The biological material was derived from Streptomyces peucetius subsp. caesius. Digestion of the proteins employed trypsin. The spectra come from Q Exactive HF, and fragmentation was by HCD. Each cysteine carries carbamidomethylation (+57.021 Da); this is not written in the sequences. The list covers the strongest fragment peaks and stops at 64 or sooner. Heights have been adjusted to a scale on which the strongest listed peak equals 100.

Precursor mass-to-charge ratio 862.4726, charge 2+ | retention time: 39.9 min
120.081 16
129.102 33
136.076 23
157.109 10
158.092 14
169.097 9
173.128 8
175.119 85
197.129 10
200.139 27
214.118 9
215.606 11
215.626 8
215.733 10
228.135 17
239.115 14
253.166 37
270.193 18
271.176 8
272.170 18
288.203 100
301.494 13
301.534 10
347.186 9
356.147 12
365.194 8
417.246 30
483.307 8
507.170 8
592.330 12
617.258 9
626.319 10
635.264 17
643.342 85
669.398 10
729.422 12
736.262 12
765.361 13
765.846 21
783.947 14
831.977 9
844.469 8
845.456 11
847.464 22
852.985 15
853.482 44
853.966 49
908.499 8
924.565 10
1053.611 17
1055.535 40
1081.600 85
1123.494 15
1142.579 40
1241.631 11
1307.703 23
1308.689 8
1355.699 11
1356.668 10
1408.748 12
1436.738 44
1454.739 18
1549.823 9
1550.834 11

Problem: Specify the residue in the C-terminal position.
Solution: Arginine, symbol R.

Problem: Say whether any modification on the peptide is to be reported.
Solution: None to report.

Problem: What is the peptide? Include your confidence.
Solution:
- LRVNVSPSVEPEELR [confident, 99%]

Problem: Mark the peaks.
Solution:
y2 288.203
b10 1081.600
y1 175.119
y5 643.342
parent-NH3^2 853.966
b13 1436.738
b8 853.482
y9 1055.535
y10 1142.579
b2-NH3 253.166
y3 417.246
b12 1307.703
b2 270.193
y13 1454.739
a10 1053.611
y1-NH3 158.092
a13 1408.748
EPE internal 356.147
y12 1355.699
y11 1241.631
b14 13C 1550.834
y5-NH3 626.319
y1-H2O 157.109
b6 669.398
b14 1549.823
VN internal 214.118
b4 483.307
y2-NH3 271.176

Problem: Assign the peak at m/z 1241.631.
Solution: For m/z 1241.631, the assignment is y11: the last 11 residues (VSPSVEPEELR), charge 1+.

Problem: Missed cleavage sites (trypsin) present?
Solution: Missed after R2; count 1.

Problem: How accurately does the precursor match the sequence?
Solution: Theory gives m/z 862.4705; the error is then +2.4 ppm.